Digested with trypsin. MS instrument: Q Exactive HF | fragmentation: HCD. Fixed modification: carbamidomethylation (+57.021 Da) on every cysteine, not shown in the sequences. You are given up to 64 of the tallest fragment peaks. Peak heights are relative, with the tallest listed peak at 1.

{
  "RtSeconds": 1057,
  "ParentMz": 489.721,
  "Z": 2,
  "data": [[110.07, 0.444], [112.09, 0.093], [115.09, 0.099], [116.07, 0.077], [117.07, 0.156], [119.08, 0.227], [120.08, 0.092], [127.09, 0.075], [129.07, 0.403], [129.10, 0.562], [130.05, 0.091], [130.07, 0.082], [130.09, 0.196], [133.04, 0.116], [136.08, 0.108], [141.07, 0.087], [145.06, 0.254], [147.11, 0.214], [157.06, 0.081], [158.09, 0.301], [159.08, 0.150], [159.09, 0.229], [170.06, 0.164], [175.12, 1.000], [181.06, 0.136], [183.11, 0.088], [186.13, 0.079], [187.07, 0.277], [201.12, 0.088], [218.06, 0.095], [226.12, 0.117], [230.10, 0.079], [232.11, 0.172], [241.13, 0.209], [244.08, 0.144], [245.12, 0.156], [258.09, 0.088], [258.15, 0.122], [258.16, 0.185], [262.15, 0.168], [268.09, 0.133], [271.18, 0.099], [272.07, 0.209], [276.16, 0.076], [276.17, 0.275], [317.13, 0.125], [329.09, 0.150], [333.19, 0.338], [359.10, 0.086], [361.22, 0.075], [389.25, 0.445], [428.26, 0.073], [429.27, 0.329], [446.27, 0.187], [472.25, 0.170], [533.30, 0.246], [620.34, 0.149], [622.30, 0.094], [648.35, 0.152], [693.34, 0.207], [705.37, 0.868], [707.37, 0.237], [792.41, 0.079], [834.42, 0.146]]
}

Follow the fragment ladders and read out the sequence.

The precursor m/z of 489.721 at charge 2+ translates to a neutral mass of 977.427 Da.

y fragments, read from the C-terminus, starting with one water and one proton (19.018):
y1 175.12: +156.10 = R
y2 262.15: +87.03 = S
y3 333.19: +71.04 = A
y4 446.27: +113.08 = L/I
y5 533.30: +87.03 = S
y6 620.34: +87.04 = S
y7 707.37: +87.03 = S
From the last y ion to the intact peptide (MH+): 271.06 = a gap (residues unknown)

b series (read from the N-terminus; start 1.007, a proton):
b? 272.07: +271.06 = a gap (residues unknown)
b? 359.10: +87.03 = S

These singly charged ions give only part of the sequence: {271.06}SSSLASR. Mass does not tell L from I, so L stands for either.

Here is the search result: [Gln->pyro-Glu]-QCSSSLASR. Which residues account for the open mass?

271.06 Da is [Gln->pyro-Glu]-QC[Carbamidomethyl], whose residues add up to 271.063.
Calculated mass 977.424 Da; observed 977.427 Da.

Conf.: firm
Fragment matches: 112.09 (immonium R-NH3) | 133.04 (immonium C(cam)) | 158.09 (y1-NH3) | 175.12 (y1) | 244.08 (a2) | 245.12 (y2-NH3) | 262.15 (y2) | 272.07 (b2) | 333.19 (y3) | 359.10 (b3) | 428.26 (y4-H2O) | 446.27 (y4) | 533.30 (y5) | 620.34 (y6) | 707.37 (y7)
Probable co-eluting peptide: SGEGCVITR (2+), giving 145.06 (b2) | 276.17 (y2) | 389.25 (y3) | 648.35 (y5) | 705.37 (y6) | 834.42 (y7)